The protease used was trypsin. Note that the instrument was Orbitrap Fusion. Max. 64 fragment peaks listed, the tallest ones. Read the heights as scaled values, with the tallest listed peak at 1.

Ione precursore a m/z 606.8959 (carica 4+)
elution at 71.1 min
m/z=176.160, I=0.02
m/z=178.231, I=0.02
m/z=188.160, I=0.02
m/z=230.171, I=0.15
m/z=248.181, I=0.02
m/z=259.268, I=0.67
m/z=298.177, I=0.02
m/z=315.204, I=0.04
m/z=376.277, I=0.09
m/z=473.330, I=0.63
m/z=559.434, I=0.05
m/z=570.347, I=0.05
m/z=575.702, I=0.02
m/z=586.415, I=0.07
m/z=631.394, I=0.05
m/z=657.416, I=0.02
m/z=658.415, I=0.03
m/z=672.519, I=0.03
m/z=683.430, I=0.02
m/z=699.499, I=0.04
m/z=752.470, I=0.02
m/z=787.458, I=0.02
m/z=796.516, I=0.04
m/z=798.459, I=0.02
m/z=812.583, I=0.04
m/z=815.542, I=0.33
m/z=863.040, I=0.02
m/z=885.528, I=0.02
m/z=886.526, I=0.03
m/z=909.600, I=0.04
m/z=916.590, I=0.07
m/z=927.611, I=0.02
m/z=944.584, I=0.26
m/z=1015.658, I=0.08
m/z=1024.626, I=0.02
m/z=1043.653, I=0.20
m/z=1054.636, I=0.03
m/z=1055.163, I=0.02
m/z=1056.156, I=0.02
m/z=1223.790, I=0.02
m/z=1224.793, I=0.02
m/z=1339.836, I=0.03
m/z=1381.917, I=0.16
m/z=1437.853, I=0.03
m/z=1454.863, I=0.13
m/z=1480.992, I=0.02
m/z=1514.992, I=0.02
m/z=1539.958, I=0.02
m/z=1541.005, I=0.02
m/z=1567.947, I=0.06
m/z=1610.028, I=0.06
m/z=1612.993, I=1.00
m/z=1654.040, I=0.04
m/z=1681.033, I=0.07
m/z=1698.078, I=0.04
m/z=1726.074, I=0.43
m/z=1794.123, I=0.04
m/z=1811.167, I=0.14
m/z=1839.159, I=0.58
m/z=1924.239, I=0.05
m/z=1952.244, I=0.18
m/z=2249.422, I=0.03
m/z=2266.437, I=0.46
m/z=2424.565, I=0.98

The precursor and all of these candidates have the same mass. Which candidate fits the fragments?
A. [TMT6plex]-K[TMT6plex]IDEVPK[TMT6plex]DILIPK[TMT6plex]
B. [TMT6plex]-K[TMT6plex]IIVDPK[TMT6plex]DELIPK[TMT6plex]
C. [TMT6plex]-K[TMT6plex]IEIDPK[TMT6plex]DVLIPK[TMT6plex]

The peptide is [TMT6plex]-K[TMT6plex]IDEVPK[TMT6plex]DILIPK[TMT6plex] (A). In terms of matched b and y ions, the counts are 17 for A, 8 for B and 8 for C.

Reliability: 99%
Matched peaks:
intact tag 230.171
y1 376.277
y2 473.330
a1 559.434
internal PK[TMT6plex]D 570.347
y3 586.415
a2 672.519
internal EVPK[TMT6plex] 683.430
y4 699.499
y10-H2O++ 796.516
y5 812.583
b3 815.542
y11++ 863.040
y6-H2O 909.600
a4 916.590
y6 927.611
b4 944.584
a5 1015.658
b5 1043.653
y8 1381.917
y9 1480.992
y10 1610.028
b8 1612.993
a9 1698.078
b9 1726.074
a10 1811.167
b10 1839.159
a11 1924.239
b11 1952.244
precursor 2424.565